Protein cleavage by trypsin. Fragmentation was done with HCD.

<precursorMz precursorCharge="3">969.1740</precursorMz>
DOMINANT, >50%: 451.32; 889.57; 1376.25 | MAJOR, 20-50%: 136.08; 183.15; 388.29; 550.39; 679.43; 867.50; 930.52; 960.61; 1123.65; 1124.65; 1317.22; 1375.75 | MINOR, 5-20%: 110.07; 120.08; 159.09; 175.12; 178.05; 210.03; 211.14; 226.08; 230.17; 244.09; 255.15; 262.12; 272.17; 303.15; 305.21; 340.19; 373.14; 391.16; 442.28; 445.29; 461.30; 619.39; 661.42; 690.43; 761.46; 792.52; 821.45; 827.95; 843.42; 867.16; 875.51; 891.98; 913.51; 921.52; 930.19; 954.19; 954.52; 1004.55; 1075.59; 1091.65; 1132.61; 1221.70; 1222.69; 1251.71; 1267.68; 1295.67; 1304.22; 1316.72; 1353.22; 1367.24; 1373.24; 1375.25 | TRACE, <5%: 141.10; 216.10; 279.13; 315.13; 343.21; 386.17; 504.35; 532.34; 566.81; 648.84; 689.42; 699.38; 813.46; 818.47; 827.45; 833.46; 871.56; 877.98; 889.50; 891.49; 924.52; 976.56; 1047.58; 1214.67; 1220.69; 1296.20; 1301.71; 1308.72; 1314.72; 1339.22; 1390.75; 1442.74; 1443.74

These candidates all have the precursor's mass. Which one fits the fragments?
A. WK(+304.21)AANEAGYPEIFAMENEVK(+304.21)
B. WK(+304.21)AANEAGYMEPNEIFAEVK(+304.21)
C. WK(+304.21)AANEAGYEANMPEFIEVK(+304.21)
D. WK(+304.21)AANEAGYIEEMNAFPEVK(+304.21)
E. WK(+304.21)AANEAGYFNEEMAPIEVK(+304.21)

E
Matched b and y ions stand at 12 for A, 12 for B, 13 for C, 12 for D and 20 for E.

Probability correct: 99%
Ions assigned: 120.08 = imm F, 136.08 = imm Y, 159.09 = imm W, 305.21 = intact tag, 315.13 = int. ANE, 340.19 = int. PIE, 373.14 = int. NEE, 386.17 = int. AANE, 391.16 = int. FNE, 445.29 = y5(2+), 451.32 = y1, 550.39 = y2, 566.81 = b8(2+), 619.39 = b2, 661.42 = y3-H2O, 679.43 = y3, 689.42 = int. K(+304.21)AAN, 690.43 = b3, 761.46 = b4, 792.52 = y4, 843.42 = b12(2+), 871.56 = y5-H2O, 875.51 = b5, 889.57 = y5, 960.61 = y6, 976.56 = a6, 1004.55 = b6, 1047.58 = a7, 1075.59 = b7, 1091.65 = y7, 1132.61 = b8, 1220.69 = y8, 1221.70 = y8 M+1, 1267.68 = a9, 1295.67 = b9, 1442.74 = b10, 1443.74 = b10 M+1